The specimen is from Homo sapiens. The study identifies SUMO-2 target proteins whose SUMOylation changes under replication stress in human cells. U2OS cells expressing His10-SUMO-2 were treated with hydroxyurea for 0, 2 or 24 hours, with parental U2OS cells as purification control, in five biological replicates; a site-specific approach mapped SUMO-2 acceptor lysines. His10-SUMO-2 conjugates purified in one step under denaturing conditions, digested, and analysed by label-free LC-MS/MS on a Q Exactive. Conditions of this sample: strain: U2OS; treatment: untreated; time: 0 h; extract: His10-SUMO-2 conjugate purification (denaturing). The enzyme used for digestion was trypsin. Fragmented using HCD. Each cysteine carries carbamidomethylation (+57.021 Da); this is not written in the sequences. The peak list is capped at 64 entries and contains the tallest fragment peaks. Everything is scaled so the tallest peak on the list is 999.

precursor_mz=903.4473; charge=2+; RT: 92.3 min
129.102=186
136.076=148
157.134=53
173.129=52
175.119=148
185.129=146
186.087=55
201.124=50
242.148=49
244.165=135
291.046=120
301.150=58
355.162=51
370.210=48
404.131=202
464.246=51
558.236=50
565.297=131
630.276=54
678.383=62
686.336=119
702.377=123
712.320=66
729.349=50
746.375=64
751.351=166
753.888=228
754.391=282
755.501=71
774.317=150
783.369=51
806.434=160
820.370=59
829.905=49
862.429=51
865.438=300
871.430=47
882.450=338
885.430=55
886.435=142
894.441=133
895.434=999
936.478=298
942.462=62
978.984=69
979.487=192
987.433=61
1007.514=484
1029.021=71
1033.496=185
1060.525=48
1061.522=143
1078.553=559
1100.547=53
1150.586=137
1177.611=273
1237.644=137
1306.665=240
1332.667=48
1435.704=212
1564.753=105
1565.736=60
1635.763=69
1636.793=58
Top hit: [Acetyl]-KAEEEVAAAYADELVR (98%)
Molecular formula: C78H124N20O29
Mass error: -2.4 ppm
Protein match: E3 ubiquitin-protein ligase RNF216 (RNF216, Q9NWF9)
Organism: Homo sapiens
Stretches of unproven order: A11-V15
Peak identities:
175.119	y1+
702.377	y6+
865.438	y7+
936.478	y8+
1007.514	y9+
1078.553	y10+
1177.611	y11+
1306.665	y12+
1435.704	y13+
1564.753	y14+
1635.763	y15+
242.148	b2+
1061.522	y10-NH3+
894.441	precursor-H2O++
136.076	imm. Y